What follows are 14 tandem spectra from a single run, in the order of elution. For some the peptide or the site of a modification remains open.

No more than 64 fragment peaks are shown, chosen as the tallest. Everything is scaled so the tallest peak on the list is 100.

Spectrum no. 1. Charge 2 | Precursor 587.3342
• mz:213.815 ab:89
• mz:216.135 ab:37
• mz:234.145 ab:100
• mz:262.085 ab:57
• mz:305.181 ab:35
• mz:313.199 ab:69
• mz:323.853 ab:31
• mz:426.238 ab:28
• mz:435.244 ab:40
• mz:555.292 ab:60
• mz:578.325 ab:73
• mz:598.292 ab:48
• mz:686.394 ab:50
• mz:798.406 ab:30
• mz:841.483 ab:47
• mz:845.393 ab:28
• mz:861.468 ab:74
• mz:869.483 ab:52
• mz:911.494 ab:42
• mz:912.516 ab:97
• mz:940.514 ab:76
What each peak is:
216.135	y2-H2O
234.145	y2
305.181	y3
313.199	b3
426.238	b8-H2O^2
435.244	b8^2
578.325	parent-H2O^2
841.483	a8
861.468	y8
869.483	b8
940.514	b9
Match: VGRPTASK[+72.0211]ASK (40%)

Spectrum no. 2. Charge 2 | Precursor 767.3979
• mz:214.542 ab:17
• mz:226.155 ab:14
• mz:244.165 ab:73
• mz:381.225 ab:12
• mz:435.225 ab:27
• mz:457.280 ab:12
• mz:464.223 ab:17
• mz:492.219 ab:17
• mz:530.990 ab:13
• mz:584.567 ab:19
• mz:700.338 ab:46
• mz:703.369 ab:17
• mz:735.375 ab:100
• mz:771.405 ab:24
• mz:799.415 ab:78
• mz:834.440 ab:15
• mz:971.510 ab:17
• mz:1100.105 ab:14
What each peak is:
226.155	y2-H2O
244.165	y2
381.225	y3
435.225	b3
492.219	int(PEQH)
700.338	b5
735.375	y6
799.415	b6
834.440	y7
971.510	y8
Match: YAK[+72.0211]QHVPEQHPK (70%)

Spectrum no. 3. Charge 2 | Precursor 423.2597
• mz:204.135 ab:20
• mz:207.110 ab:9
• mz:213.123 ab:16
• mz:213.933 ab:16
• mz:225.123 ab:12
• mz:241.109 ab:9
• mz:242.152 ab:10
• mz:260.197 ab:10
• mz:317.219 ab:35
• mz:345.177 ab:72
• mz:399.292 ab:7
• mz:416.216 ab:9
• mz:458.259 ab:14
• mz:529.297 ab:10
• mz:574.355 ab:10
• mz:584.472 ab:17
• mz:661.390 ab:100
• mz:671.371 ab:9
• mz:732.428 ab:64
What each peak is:
204.135	y2
317.219	y3
345.177	int(SGK[+72.0211])
416.216	int(ASGK[+72.0211])
458.259	int(SGK[+72.0211]L)
529.297	b5
574.355	y5
661.390	y6
732.428	y7
Match: LASGK[+72.0211]LGK (75%)

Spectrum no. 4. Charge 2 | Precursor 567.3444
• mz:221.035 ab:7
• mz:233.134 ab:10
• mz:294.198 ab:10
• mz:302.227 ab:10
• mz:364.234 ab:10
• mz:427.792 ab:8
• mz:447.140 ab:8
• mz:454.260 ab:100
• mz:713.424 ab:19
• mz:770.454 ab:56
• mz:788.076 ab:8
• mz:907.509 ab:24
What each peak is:
364.234	b3
454.260	y8^2
713.424	y6
770.454	y7
907.509	y8
Match: IIHGAGK[+72.0211]LPR (35%)

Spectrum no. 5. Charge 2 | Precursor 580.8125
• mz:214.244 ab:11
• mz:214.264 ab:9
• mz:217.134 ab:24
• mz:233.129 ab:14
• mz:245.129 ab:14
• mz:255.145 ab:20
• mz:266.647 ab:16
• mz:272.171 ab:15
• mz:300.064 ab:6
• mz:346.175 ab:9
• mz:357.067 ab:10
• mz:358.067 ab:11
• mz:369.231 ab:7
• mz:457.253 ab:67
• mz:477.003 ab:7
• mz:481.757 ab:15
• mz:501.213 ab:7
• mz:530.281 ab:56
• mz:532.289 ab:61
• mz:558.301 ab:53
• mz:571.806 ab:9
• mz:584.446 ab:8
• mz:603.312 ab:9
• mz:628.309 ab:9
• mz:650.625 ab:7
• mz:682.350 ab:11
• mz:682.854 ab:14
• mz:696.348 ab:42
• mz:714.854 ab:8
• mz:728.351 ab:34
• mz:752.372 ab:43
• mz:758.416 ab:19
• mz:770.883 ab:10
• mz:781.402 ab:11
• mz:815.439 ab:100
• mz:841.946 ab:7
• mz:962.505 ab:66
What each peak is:
217.134	int(PF-CO)
245.129	int(PF)
346.175	b3
457.253	y4
481.757	y8^2
530.281	y9^2
558.301	y5
571.806	parent-H2O^2
603.312	b5
758.416	y6
815.439	y7
962.505	y8
Match: TPFGK[+72.0211]TPGQR (90%)
PTMs: lactylation on K5; Molecular formula: C51H81N15O16; Protein match: Spindlin-1 (SPIN1, Q9Y657); Protein's organism: Homo sapiens

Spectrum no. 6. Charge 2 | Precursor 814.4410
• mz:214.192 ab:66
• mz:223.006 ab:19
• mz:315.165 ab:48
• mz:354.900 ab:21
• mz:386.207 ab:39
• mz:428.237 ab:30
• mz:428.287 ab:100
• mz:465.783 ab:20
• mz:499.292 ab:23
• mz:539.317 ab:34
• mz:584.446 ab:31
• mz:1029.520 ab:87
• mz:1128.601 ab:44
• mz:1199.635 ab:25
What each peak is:
386.207	int(NK[+72.0211]A)
428.287	y4
499.292	b4
539.317	y5-NH3
1029.520	y9
1128.601	y10
1199.635	y11
Match: INK[+72.0211]AVSEEQQPALK via the M+1 peak (40%)

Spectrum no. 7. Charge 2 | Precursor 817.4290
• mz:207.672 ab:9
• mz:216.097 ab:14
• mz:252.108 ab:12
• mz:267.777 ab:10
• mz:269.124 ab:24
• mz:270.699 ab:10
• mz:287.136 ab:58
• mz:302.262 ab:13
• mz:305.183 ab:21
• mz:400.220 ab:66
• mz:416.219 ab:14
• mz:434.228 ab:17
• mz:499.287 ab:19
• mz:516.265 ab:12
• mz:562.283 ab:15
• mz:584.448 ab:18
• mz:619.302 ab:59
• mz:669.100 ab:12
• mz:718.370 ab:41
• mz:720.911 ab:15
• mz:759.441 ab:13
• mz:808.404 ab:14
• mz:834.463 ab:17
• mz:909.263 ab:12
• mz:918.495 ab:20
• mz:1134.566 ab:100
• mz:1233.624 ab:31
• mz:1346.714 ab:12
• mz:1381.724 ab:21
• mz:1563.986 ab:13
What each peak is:
216.097	int(SQ)
269.124	b3-H2O
287.136	b3
305.183	y3
400.220	b4
416.219	y4-H2O
434.228	y4
499.287	b5
516.265	int(VSEK[+72.0211])
562.283	y6
619.302	y7
718.370	y8
808.404	parent-NH3^2
918.495	y9
1134.566	y11
1233.624	y12
1346.714	y13
Match: ASQLVSEK[+72.0211]VGGAEGTK via the M+1 peak (90%)
PTMs: lactylation on K8; Molecular formula: C68H117N19O27; Protein match: Endophilin-A2 (SH3GL1, Q99961); Protein's organism: Homo sapiens

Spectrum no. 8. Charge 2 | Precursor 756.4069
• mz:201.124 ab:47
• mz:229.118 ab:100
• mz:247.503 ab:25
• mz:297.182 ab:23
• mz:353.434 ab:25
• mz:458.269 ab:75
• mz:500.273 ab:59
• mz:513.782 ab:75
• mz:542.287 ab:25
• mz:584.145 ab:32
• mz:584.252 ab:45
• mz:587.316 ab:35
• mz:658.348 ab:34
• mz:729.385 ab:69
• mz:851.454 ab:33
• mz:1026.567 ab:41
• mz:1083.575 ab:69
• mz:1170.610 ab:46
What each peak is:
201.124	a2
229.118	b2
458.269	y4
513.782	y9^2
542.287	y10^2
587.316	y5
658.348	y6
729.385	y7
1026.567	y9
1083.575	y10
1170.610	y11
Match: VELSGPK[+72.0211]AAEPVSR (75%)

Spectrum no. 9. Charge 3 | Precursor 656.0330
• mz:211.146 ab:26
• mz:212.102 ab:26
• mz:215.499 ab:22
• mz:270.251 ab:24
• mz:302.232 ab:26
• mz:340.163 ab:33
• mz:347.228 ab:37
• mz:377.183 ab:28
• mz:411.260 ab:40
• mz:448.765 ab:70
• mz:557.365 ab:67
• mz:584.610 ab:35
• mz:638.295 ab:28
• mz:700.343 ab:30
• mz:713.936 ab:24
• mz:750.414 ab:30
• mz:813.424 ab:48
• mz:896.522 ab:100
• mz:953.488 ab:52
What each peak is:
211.146	int(PL)
212.102	int(PN)
340.163	int(PNQ)
347.228	y2
411.260	int(PLK[+72.0211])
448.765	y7^2
557.365	y4
700.343	b7
750.414	int(PNQPLK[+72.0211])
813.424	b8
896.522	y7
953.488	b10-H2O
Match: AAVHTYGIASVPNQPLK[+72.0211]K (35%); else AAVHTYGIASVPNQPLKK[+72.0211] (5%)
The site of the modification is ambiguous.

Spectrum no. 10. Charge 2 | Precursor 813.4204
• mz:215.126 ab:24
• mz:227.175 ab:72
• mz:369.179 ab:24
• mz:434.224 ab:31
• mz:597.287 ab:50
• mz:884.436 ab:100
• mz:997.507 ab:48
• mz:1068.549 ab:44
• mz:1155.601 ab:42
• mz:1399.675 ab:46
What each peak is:
227.175	b2
434.224	y4
597.287	y5
884.436	y7
997.507	y8
1068.549	y9
1155.601	y10
1399.675	y12
Match: LLEDSALSK[+72.0211]YDATK (90%)
PTMs: lactylation on K9; Molecular formula: C71H116N16O27; Protein match: SWI/SNF-related matrix-associated actin-dependent regulator of chromatin subfamily D member 1 (SMARCD1, Q96GM5); Protein's organism: Homo sapiens

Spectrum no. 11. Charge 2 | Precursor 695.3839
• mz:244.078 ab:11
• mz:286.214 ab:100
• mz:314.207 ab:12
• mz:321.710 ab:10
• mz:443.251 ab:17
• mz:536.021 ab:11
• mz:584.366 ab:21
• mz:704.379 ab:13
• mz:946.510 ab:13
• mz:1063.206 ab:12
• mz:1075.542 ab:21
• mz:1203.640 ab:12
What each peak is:
286.214	a2
314.207	b2
443.251	b3
704.379	y6
946.510	y8
1075.542	y9
Match: K[+72.0211]LELEVETVEK via the M+1 peak (40%)

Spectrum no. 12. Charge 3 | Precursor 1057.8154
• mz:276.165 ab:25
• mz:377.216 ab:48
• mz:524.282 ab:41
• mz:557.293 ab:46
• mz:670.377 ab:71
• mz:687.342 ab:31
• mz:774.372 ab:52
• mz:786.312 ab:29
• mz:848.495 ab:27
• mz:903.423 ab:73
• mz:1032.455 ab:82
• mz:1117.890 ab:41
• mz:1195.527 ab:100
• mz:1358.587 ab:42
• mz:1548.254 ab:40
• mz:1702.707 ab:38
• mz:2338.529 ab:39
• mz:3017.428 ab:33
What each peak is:
276.165	y2
377.216	y3
524.282	y4
557.293	b5
670.377	b6
687.342	y5
774.372	y6
786.312	y12-NH3^2
903.423	y7
1032.455	y8
1195.527	y9
1358.587	y10
1702.707	y13
Match: KEDALLYQSK[+72.0211]GYNDDYYEESYFTTR via the M+1 peak (90%)
PTMs: lactylation on K10; Molecular formula: C142H200N32O51; Protein match: Emerin (EMD, P50402); Protein's organism: Homo sapiens

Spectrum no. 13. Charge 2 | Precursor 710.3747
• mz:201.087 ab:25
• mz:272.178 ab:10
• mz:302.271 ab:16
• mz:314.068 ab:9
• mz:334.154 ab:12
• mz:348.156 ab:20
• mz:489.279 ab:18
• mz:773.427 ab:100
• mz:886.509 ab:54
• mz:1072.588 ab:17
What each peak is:
201.087	b2
334.154	int(FW)
348.156	b3
489.279	y3
773.427	y6
886.509	y7
1072.588	y8
Match: EAFWLGNLK[+72.0211]NR (90%)
PTMs: lactylation on K9; Molecular formula: C65H98N18O18; Protein match: Fanconi anemia group D2 protein (FANCD2, Q9BXW9); Protein's organism: Homo sapiens

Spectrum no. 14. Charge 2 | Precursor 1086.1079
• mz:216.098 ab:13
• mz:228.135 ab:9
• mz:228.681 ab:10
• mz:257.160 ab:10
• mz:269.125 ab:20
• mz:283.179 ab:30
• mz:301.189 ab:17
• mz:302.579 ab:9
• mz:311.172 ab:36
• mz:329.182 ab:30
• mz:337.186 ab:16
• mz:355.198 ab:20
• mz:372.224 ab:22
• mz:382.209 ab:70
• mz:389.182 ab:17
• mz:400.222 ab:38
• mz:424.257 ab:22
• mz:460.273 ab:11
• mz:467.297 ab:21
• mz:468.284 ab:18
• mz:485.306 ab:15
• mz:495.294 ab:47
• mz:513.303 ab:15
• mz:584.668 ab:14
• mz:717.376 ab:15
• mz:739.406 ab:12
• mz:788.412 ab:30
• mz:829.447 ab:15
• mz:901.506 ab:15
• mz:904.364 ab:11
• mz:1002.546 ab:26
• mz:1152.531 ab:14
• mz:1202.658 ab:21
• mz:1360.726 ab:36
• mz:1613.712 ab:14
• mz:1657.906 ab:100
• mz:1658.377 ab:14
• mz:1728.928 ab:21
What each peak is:
216.098	b3
301.189	a4
311.172	b4-H2O
329.182	b4
424.257	b5-H2O
460.273	y4
485.306	a6
495.294	b6-H2O
513.303	b6
717.376	y6
788.412	y7
829.447	y15^2
901.506	y8
1002.546	y9
1202.658	y10
1360.726	y12
1657.906	y15
1728.928	y16
Match: GGTILAPTVSAK[+72.0211]TIAEQLAEK via the M+1 peak (90%)
PTMs: lactylation on K12; Molecular formula: C95H164N24O33; Protein match: Probable ATP-dependent RNA helicase DDX46 (DDX46, Q7L014); Protein's organism: Homo sapiens

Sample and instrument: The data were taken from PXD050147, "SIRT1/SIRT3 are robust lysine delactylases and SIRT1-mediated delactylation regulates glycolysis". Organism: Homo sapiens. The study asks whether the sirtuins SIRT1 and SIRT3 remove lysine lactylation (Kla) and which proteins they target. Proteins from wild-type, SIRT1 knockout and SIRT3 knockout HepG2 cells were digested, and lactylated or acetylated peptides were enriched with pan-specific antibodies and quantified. Sample conditions: strain: HepG2; material: cells; health: hepatoblastoma; genotype: SIRT1 knockout; extract: lysine lactylation peptide enrichment (pan anti-Kla). Proteins were digested with trypsin. Peptides were fragmented with HCD and the spectra were recorded on Q Exactive HF.